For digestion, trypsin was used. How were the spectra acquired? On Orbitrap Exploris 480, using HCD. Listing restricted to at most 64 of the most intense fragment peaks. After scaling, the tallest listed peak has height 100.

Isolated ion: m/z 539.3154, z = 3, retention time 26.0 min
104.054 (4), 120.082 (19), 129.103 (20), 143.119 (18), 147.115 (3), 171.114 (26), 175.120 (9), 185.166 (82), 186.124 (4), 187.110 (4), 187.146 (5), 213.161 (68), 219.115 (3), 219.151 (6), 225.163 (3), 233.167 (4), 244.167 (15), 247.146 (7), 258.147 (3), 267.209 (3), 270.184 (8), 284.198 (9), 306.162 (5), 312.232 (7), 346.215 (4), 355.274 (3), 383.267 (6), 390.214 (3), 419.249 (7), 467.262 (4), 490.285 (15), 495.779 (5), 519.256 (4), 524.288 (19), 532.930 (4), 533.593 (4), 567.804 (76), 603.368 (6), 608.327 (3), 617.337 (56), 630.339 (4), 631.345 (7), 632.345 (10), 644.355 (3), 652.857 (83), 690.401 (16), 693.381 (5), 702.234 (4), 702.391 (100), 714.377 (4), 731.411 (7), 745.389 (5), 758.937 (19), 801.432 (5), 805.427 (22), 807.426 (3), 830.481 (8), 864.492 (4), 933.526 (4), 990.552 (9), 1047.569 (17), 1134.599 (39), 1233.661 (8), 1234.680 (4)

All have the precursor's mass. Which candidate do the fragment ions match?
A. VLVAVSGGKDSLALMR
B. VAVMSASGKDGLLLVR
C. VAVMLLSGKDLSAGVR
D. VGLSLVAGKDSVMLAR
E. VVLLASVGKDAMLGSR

Answer: A (VLVAVSGGKDSLALMR). Matched b and y ion counts: 23 for A, 4 for B, 4 for C, 6 for D and 4 for E.

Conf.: near certain
Assigned peaks: {"175.12": "y1+", "306.16": "y2+", "419.25": "y3+", "490.29": "y4+", "603.37": "y5+", "690.40": "y6+", "805.43": "y7+", "933.53": "y8+", "467.26": "y8++", "990.55": "y9+", "495.78": "y9++", "1047.57": "y10+", "524.29": "y10++", "1134.60": "y11+", "567.80": "y11++", "1233.66": "y12+", "617.34": "y12++", "652.86": "y13++", "702.39": "y14++", "758.94": "y15++", "213.16": "b2+", "312.23": "b3+", "383.27": "b4+", "693.38": "y14-H2O++", "185.17": "a2+", "355.27": "a4+", "143.12": "int. VA-CO", "171.11": "int. VA", "186.12": "int. GK", "187.11": "int. VS", "258.15": "int. AVS", "270.18": "int. VAV", "284.20": "int. LVA", "104.05": "M immonium"}